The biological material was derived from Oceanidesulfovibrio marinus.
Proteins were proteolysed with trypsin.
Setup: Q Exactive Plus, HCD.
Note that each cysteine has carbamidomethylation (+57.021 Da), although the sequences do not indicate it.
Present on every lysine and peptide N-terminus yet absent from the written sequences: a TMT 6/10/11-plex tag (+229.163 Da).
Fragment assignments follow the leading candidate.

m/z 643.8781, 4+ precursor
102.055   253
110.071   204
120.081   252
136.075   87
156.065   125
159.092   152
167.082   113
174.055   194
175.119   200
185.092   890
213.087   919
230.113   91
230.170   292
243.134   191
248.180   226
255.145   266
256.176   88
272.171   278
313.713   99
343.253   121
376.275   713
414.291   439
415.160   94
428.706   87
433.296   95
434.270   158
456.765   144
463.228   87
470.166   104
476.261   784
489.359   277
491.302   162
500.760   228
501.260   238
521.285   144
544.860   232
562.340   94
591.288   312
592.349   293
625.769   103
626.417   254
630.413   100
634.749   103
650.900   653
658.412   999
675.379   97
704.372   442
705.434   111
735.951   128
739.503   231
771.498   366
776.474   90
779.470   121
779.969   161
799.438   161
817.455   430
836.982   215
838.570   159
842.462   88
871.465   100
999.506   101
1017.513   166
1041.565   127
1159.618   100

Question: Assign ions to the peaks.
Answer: immonium E 102.055; immonium H 110.071; immonium F 120.081; tag ion 230.170; y3 2+ 313.713; b1 343.253; y1 376.275; b2 414.291; y9 3+ 434.270; internal LPDH 463.228; y2 489.359; y7 2+ 544.860; y3 626.417; a4 630.413; y9 2+ 650.900; b4 658.412; internal PDHLVL 675.379; y11 2+ 735.951; y4 739.503; b5 771.498; y12 2+ 779.470; y12 2+ isotope 779.969; y13 2+ 836.982; y5 838.570; b9 1159.618

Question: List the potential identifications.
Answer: IAPFLEDSGLPDHLVLHLK
How sure: secure
Close rivals: none close

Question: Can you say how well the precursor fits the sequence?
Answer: The theoretical value, m/z 643.8780, yields a relative error of +0.1 ppm.

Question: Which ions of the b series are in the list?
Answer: b1, b2, b4, b5 and b9.

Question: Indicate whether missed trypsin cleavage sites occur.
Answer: None present.

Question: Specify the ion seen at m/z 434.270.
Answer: Identity of m/z 434.270: y9 3+ - the last 9 residues (PDHLVLHLK), charge 3+.